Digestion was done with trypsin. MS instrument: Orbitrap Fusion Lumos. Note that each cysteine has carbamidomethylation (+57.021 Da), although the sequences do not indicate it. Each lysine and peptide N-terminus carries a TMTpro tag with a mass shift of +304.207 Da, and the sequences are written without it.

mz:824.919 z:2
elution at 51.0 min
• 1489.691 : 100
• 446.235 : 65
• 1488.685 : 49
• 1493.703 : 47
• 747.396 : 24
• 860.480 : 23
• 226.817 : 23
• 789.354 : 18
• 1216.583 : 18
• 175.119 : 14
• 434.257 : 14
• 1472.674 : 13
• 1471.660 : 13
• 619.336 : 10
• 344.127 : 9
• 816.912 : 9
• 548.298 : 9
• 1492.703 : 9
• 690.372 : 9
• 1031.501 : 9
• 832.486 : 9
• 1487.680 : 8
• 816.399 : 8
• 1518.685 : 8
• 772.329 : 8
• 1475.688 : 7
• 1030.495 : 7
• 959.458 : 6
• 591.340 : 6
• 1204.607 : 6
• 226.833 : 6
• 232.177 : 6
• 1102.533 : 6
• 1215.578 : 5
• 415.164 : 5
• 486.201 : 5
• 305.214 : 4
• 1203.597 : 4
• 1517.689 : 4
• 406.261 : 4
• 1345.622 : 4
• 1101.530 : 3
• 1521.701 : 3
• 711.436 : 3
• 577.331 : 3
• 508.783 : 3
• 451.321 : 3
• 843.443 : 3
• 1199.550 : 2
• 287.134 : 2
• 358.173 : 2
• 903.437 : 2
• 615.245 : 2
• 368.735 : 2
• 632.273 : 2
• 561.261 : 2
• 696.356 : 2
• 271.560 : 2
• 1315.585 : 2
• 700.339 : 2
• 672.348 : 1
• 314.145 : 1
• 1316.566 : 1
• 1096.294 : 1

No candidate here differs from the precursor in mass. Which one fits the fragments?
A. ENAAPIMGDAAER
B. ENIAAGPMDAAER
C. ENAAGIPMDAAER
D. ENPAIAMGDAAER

Candidate C, ENAAGIPMDAAER.

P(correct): 99%
Explained peaks:
- y1 +R, 175.119
- y4 +AAE, 446.235
- y5 +D, 561.261
- y7 +PM, 789.354
- y9 +GI, 959.458
- y10 +A, 1030.495
- y11 +A, 1101.530
- y12 +N, 1215.578
- b1 +E, 434.257
- b2 +N, 548.298
- b3 +A, 619.336
- b4 +A, 690.372
- b5 +G, 747.396
- b6 +I, 860.480
- b9 +PMD, 1203.597
- y2-NH3, 287.134
- y3-NH3, 358.173
- y7-NH3, 772.329
- b6-NH3, 843.443
- a1, 406.261
- a3, 591.340
- a6, 832.486
- precursor-NH3++, 816.399
- NAAG internal, 314.145
- PMD internal, 344.127
- PMDA internal, 415.164
- PMDAA internal, 486.201
- PMDAAE internal, 615.245
- intact tag, 305.214
- y10 isotope, 1031.501